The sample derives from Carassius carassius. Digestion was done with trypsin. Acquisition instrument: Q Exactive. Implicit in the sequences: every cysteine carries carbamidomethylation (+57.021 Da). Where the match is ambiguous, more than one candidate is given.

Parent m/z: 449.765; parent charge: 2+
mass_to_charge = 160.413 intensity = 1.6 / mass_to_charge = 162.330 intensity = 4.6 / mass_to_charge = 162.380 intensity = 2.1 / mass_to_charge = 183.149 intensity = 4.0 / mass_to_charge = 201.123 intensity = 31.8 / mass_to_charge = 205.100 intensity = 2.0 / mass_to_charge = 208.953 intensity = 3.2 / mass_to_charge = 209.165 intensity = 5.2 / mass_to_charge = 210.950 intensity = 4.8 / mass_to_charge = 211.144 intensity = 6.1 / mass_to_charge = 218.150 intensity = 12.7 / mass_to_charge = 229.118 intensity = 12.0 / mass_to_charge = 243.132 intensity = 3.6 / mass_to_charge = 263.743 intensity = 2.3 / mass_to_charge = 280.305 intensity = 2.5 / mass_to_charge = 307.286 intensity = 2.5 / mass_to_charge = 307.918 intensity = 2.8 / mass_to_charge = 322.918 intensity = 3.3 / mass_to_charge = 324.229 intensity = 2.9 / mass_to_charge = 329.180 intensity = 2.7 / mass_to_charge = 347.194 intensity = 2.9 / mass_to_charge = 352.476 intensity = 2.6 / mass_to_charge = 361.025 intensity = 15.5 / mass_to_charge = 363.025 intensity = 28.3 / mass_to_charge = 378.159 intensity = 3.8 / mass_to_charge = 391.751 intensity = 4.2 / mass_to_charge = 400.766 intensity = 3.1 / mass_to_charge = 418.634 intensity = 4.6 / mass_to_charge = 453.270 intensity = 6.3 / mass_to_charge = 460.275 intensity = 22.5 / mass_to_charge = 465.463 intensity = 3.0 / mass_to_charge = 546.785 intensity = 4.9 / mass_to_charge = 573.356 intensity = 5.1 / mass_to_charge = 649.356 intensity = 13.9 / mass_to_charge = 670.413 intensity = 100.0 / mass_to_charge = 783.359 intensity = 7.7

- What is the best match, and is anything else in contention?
  VEPILEAK (confident)

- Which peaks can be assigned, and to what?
  y2 (218.15), y3 (347.19), y4 (460.28), y5 (573.36), y6 (670.41), b2 (229.12), y3-H2O (329.18), a2 (201.12), internal PI-CO (183.15), internal PI (211.14), internal LE (243.13), internal PIL (324.23), internal EPIL (453.27)